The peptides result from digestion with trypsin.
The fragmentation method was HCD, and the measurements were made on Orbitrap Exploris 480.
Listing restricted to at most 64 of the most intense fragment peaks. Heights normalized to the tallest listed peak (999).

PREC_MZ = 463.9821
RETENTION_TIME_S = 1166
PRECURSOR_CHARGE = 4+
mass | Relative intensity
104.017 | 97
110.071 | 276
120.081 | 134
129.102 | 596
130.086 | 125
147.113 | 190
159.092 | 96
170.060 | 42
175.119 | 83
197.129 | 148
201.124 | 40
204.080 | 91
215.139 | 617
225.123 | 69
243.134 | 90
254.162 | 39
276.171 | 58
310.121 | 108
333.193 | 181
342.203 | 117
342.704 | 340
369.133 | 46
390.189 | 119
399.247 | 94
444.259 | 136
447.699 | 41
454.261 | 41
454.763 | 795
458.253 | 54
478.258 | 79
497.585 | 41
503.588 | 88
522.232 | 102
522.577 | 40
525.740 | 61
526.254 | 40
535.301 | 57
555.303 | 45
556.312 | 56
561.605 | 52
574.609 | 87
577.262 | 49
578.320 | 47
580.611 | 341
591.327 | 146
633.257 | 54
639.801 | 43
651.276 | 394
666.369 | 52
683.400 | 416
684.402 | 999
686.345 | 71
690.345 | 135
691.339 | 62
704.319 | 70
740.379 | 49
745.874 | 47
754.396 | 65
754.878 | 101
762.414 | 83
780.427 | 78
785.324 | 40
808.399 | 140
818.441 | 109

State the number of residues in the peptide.
15 residues.

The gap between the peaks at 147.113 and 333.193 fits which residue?
Spacing 186.080 -> tryptophan (W), residue mass 186.079.

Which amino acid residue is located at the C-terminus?
K = lysine.

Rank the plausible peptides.
IGC[+71.0371]HTDSLHKLDEWK
Confidence: 85%

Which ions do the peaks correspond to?
110.071 immonium H | 129.102 y1-H2O | 130.086 y1-NH3 | 147.113 y1 | 159.092 immonium W | 333.193 y2 | 369.133 internal GC[+71.0371]H | 478.258 y7 2+ | 503.588 y12 3+ | 561.605 y13 3+ | 577.262 y4 | 580.611 y14 3+ | 686.345 y11 2+ | 690.345 y5 | 745.874 y12-H2O 2+ | 754.878 y12 2+ | 785.324 b7 | 818.441 y6

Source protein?
Peptidase M60 domain-containing protein (Amuc_1514, B2ULE8), residues 309 to 323.